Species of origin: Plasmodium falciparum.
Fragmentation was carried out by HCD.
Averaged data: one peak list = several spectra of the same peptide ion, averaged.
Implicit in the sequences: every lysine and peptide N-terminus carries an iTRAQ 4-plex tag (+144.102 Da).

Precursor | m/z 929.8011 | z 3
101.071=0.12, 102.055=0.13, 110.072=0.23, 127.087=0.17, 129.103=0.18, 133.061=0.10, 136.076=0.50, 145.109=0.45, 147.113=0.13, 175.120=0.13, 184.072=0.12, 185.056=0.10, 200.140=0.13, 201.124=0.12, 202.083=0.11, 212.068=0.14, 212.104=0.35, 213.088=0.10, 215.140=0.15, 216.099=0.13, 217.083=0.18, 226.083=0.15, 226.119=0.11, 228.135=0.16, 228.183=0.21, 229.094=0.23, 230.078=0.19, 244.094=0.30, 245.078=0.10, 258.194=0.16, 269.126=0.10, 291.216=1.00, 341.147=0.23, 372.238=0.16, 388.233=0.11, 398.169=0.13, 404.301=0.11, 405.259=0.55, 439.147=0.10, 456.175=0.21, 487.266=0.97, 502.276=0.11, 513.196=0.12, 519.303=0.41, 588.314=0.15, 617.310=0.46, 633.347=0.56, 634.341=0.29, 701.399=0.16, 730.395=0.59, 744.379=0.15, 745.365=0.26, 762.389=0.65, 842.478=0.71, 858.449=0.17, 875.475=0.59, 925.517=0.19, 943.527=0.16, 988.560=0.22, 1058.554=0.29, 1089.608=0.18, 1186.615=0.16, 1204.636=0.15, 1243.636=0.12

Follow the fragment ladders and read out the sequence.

Precursor m/z = 929.8011, charge = 3+, neutral mass = 2786.381 Da.

y series, C-terminal residue first, counted from water plus a proton (19.018):
y1 291.216: +272.198 = K(+144.10)
y2 405.259: +114.043 = N
y3 519.303: +114.044 = N
y4 633.347: +114.044 = N
y5 762.389: +129.042 = E
y6 875.475: +113.086 = L/I
y7 988.560: +113.085 = L/I
y8 1089.608: +101.048 = T
y9 1204.636: +115.028 = D
Delta (MH+ - last y): 1582.75 = residues not identified by this step

Reading from the N-terminal end, the b series starts at a proton (1.007):
b1 258.194: +257.187 = L/I with the terminal +144.10
b2 372.238: +114.044 = N
b3 487.266: +115.028 = D
b? 842.478: +355.212 = residues not identified by this step
b? 943.527: +101.049 = T
b? 1058.554: +115.027 = D
b? 1186.615: +128.061 = Q
b? 1243.636: +57.021 = G

From b 1243.636, y 1204.636 and the neutral mass: 340.12 = residues not identified by this step

From these steps alone: LND<355.212>TDQG<340.12>DTLLENNNK. Mass does not tell L from I, so L stands for either.

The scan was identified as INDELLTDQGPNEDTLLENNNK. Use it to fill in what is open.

The gap of 355.212 is ELL, calculated 355.211.
The gap of 340.12 is PNE, calculated 340.138.
Peptide mass: 2786.381 Da (calculated).

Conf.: secure, 99%
Fragment matches:
291.216 y1
405.259 y2
519.303 y3
633.347 y4
762.389 y5
875.475 y6
988.560 y7
1089.608 y8
1204.636 y9
258.194 b1
372.238 b2
487.266 b3
842.478 b6
943.527 b7
1058.554 b8
1186.615 b9
1243.636 b10
388.233 y2-NH3
502.276 y3-NH3
744.379 y5-H2O
745.365 y5-NH3
858.449 y6-NH3
925.517 b7-H2O
202.083 internal-ND-CO
212.104 internal-PN
215.140 internal-LT
216.099 internal-DQ-CO
217.083 internal-TD
229.094 internal-NN
230.078 internal-ND
244.094 internal-DQ
245.078 internal-DE
269.126 internal-GPN
341.147 internal-PNE
398.169 internal-DQGP
456.175 internal-PNED
101.071 Q immonium
102.055 E immonium
145.109 intact tag
634.341 y4 M+1